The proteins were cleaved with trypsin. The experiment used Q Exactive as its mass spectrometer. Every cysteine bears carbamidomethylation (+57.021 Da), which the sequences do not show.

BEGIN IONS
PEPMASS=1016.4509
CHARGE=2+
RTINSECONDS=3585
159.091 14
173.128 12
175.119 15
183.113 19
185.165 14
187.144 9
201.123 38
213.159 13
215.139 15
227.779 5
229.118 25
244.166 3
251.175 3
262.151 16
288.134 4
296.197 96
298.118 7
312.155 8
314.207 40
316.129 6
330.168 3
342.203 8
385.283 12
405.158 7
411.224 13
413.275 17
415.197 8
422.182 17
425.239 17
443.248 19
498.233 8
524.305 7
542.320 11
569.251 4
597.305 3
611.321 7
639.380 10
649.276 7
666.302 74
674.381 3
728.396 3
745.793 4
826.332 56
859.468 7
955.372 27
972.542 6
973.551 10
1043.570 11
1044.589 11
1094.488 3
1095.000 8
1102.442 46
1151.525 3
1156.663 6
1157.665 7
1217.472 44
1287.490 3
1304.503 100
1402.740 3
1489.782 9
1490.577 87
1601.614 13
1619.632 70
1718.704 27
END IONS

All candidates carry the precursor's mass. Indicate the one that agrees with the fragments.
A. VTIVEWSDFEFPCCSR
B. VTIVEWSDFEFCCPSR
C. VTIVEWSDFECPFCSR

Option C.

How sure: 99%
Peaks accounted for: {"imm W": 159.09, "a2": 173.13, "y1": 175.12, "b2-H2O": 183.11, "IV-CO internal": 185.17, "TI-CO internal": 187.14, "b2": 201.12, "IV internal": 213.16, "TI internal": 215.14, "VE internal": 229.12, "y2": 262.15, "EW-CO internal": 288.13, "b3-H2O": 296.20, "EW-H2O internal": 298.12, "b3": 314.21, "EW internal": 316.13, "IVE internal": 342.20, "a4": 385.28, "y3-NH3": 405.16, "b4": 413.28, "VEW internal": 415.20, "y3": 422.18, "TIVE internal": 443.25, "b5-H2O": 524.31, "b5": 542.32, "y4": 569.25, "y5-NH3": 649.28, "y5": 666.30, "b6": 728.40, "y11++": 745.79, "y6": 826.33, "y7": 955.37, "y8": 1102.44, "y9": 1217.47, "y10": 1304.50, "y11": 1490.58, "y12-H2O": 1601.61, "y12": 1619.63, "y13": 1718.70}